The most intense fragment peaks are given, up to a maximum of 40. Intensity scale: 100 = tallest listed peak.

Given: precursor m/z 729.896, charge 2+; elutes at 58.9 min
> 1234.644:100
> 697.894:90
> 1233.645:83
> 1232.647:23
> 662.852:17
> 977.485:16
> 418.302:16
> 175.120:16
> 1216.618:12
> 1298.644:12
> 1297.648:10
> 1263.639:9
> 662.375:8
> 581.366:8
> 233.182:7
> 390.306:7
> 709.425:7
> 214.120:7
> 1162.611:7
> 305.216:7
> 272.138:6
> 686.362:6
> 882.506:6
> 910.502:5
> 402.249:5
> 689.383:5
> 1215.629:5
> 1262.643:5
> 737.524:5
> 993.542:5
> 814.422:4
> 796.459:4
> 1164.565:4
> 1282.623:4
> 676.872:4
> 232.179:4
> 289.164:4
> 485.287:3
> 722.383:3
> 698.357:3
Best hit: [TMTpro]-IYQSNM[Oxidation]LNR
Reliability: probable, 90%
Competing matches: none
Mods: a TMTpro tag on the N-terminus and oxidation on M6
Elemental formula: C56[13C]7H104N16[15N]2O19S
Calculated mass: 1457.7621 Da
Intensity explained: 39%
Backbone bonds with an ion: 8 of 8
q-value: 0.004
Species: Mus musculus
Precursor neutral mass: 1457.777 Da
Peak identities: 697.894 prec-CH4SO^2 | 977.485 y_8-CH4SO | 418.302 b_1 | 175.120 y_1 | 581.366 b_2 | 390.306 a_1 | 709.425 b_3 | 305.216 tag ion | 272.138 y_2-NH3 | 686.362 y_6-CH4SO | 882.506 a_5 | 910.502 b_5 | 402.249 y_3 | 993.542 b_6-CH4SO | 814.422 y_7-CH4SO | 796.459 b_4 | 289.164 y_2 | 485.287 y_4-CH4SO

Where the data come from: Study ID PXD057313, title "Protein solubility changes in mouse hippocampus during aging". The specimen is from Mus musculus. Sample conditions: run type: fraction series; material: hippocampus; fraction: 6. Protein cleavage by trypsin. Peptides were fragmented with HCD and the spectra were recorded on Orbitrap Exploris 480.